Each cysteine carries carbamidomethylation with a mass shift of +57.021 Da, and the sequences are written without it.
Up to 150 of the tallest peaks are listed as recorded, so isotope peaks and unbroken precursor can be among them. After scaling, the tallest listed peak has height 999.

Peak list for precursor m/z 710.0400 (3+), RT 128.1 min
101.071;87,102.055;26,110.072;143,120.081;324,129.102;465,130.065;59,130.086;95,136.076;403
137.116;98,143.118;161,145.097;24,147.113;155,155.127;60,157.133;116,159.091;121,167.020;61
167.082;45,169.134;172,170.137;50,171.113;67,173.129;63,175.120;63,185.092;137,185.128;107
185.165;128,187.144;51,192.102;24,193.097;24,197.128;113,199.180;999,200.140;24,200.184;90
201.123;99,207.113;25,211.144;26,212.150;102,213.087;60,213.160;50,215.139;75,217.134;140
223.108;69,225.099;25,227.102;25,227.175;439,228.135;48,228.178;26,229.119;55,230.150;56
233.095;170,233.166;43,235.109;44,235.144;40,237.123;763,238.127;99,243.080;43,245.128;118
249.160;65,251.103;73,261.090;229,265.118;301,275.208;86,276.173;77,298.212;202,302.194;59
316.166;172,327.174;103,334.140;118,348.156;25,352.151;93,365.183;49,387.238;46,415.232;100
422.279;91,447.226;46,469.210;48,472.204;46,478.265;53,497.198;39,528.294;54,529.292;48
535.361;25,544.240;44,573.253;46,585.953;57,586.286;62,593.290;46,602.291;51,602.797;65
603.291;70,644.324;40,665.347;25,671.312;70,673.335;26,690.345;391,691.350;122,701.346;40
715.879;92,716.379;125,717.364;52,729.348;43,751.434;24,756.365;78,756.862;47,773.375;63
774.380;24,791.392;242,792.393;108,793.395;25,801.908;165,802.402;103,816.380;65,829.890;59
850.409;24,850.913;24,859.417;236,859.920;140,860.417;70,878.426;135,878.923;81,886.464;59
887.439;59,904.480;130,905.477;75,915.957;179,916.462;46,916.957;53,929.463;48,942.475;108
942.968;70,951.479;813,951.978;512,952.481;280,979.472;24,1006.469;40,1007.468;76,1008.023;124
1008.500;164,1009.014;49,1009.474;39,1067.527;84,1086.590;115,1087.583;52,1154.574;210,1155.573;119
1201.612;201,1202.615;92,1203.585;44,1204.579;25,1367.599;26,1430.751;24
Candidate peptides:
1. IIALDGDTKN[+0.9840]STFSEIFKK: 99%
Molecular formula: C96H154N22O32 | Calculated mass: 2127.1100 Da | Error: -5.5 ppm | Matched intensity: 39% | Cleavages seen: 13 of 18 | Source protein: Transketolase (TKT, P29401) | Residues: 335-353 | Order not shown by the fragments: G6-D7, T8-K9, S11-F13, S14-E15
Fragment assignments:
E immonium	102.055
F immonium	120.081
y1-H2O	129.102
y1-NH3	130.086
y1	147.113
a2	199.180
a2 iso1	200.184
b2	227.175
b2 iso1	228.178
y2	275.208
b3	298.212
y3	422.279
y4	535.361
y12(2+)	715.879
y12(2+) iso1	716.379
y6	751.434
y14(2+)	801.908
y15-H2O(2+)	850.409
y15-H2O(2+) iso1	850.913
y15(2+)	859.417
y15(2+) iso1	859.920
y15(2+) iso2	860.417
y16(2+)	915.957
y16(2+) iso1	916.462
y16(2+) iso2	916.957
y17-H2O(2+)	942.475
y17-H2O(2+) iso1	942.968
y17(2+)	951.479
y17(2+) iso1	951.978
y17(2+) iso2	952.481
y18(2+)	1008.023
y9	1086.590
y10	1201.612
y10 iso1	1202.615
y12	1430.751

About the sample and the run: Species of origin: Homo sapiens. Sample details: material: prostate tissue, formalin-fixed paraffin-embedded; method: Super-SILAC spike-in standard, SAX fractionation, Q Exactive; extract: whole cell protein extract, FASP digest. Proteins were cut into peptides with trypsin. Fragmentation technique: HCD.